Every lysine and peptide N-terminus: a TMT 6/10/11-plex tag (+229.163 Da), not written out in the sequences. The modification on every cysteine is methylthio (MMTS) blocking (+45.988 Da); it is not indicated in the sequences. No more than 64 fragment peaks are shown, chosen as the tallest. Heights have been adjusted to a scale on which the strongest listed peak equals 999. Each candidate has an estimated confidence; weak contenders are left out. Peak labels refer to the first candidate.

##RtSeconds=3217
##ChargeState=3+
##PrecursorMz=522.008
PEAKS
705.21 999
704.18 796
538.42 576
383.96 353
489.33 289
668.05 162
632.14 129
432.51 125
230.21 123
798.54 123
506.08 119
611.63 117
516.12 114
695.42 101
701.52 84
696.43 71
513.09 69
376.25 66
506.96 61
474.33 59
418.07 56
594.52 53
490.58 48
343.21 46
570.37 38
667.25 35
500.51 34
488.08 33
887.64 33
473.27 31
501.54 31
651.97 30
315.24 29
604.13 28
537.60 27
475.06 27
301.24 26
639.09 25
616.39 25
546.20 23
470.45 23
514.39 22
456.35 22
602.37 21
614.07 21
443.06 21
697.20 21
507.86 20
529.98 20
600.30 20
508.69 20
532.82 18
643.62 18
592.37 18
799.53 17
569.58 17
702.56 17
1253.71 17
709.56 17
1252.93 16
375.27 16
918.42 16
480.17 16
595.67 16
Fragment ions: y1 = 376.25 | y2 = 489.33 | y3 = 602.37 | y6^2 = 611.63 | b1 = 343.21 | a1 = 315.24 | precursor-H2O^3 = 516.12
Candidates:
- IM[Oxidation]KDLIK (prob. 50%)
- IKYDPLK (prob. 5%)

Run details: Material from Homo sapiens was analysed. Recorded for this sample: material: decellularised tumour scaffold; clinical group: myxoid liposarcoma. The digest was prepared with trypsin. Acquired on Orbitrap Fusion with CID. The fragment scans are low resolution (about ±0.5 m/z).